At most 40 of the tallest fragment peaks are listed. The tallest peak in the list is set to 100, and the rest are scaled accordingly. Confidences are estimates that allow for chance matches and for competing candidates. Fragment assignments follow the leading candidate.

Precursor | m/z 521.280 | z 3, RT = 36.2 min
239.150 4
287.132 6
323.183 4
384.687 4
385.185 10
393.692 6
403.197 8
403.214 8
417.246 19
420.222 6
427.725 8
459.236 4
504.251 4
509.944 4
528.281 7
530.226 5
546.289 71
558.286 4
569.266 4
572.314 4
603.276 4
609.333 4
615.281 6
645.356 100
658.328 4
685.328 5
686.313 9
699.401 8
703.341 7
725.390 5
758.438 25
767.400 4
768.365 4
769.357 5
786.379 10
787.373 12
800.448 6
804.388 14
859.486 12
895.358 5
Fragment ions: 417.246: y3 +IER | 546.289: y4 +E | 645.356: y5 +V | 323.183: y5++ | 758.438: y6 +I | 859.486: y7 +T | 420.222: b3 +QKY | 703.341: b6 +PN[Deamidated]A | 804.388: b7 +T | 459.236: b8++ +I | 287.132: y2-NH3 | 528.281: y4-H2O | 239.150: b2-H2O | 403.197: b3-NH3 | 615.281: b5-NH3 | 685.328: b6-H2O | 686.313: b6-NH3 | 786.379: b7-H2O | 787.373: b7-NH3 | 393.692: b7-H2O++
ID: QKYPN[Deamidated]ATIVEIER - probable
Elemental formula: C69H112N18O23 | Calculated monoisotopic mass: 1560.8148 Da | Matched intensity: 76% | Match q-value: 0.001 | Neutral mass: 1560.818 Da | Order not shown by the fragments: Q1-Y3, P4-A6, I11-R13

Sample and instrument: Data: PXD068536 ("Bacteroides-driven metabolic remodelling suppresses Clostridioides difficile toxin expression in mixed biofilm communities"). The sample was obtained from Phocaeicola dorei CL02T00C15. Conditions of this sample: strain: CL02T00C15; medium: SAB+ broth. The proteins underwent trypsin digestion. Instrument for these spectra: timsTOF Pro.